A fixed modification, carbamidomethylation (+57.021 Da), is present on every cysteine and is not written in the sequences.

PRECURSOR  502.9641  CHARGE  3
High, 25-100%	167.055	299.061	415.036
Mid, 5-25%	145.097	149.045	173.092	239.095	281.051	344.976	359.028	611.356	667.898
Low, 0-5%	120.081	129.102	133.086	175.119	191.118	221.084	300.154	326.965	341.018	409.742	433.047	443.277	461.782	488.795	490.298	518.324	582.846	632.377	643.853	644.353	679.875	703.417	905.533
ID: TALGELPNRPAVLR
Est. probability: 99%
Other possibilities: none close
Molecular formula: C66H115N21O19
Calculated monoisotopic mass: 1505.8678 Da
Share of listed intensity explained: 16%
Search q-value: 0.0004
Species: Phaffia rhodozyma
Peak identities:
ion	m/z
y12(2+)	667.898
y11(2+)	611.356
a2	145.097
b2	173.092
y9(2+)	518.324
y1	175.119
y8(2+)	461.782
y10(2+)	582.846
y13(2+)	703.417
y8-NH3	905.533

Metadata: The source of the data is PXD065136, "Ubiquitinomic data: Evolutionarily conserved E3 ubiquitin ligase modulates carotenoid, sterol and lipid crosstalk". This sample is of Phaffia rhodozyma origin. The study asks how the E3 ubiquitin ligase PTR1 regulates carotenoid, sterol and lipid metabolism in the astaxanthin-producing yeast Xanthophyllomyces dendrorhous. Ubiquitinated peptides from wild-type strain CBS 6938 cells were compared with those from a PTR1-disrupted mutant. Experimental condition: strain: CBS 6938; genotype: wild type; material: cells; time: 12 h culture; extract: K-ε-GG ubiquitin remnant peptide enrichment. The digestion used trypsin. Spectra were recorded on Q Exactive HF-X using HCD fragmentation.